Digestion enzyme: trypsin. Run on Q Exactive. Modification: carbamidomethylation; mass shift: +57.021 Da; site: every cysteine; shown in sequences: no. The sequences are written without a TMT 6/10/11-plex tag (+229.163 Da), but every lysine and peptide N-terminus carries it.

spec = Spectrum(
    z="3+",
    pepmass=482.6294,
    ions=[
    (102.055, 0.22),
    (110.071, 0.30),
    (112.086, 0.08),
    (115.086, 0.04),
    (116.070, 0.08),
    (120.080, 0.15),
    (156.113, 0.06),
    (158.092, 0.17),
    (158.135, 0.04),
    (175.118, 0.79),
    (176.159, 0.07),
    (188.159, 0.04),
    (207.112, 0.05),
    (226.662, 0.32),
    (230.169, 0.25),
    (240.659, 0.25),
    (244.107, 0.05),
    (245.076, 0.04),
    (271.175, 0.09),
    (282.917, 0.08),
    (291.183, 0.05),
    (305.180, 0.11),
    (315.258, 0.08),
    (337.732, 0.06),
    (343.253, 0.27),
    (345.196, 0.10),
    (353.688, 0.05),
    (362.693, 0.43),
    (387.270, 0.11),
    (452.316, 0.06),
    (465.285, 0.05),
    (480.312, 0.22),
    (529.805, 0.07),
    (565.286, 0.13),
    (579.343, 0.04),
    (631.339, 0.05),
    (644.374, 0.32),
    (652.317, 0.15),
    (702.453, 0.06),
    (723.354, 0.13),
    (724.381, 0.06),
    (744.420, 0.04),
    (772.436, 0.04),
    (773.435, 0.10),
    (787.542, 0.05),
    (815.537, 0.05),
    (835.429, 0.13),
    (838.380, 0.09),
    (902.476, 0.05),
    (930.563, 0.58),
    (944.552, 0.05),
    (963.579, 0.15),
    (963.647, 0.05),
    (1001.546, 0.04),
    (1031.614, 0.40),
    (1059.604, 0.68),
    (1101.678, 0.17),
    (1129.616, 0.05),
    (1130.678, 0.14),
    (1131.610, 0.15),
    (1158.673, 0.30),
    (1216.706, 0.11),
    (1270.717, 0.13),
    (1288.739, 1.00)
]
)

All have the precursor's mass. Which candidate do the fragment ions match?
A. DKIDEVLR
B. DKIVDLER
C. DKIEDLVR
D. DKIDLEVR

A = DKIDEVLR. Looking at matched b and y ions, we get 11 for A, 7 for B, 9 for C and 8 for D.

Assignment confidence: very strong
Explained peaks: 175.118 y1, 387.270 y3, 631.339 y5, 744.420 y6, 1101.678 y7, 345.196 b1, 702.453 b2, 815.537 b3, 930.563 b4, 1059.604 b5, 1158.673 b6, 158.092 y1-NH3, 271.175 y2-NH3, 787.542 a3, 1031.614 a5, 1130.678 a6, 102.055 immonium E, 112.086 immonium R-NH3, 230.169 tag ion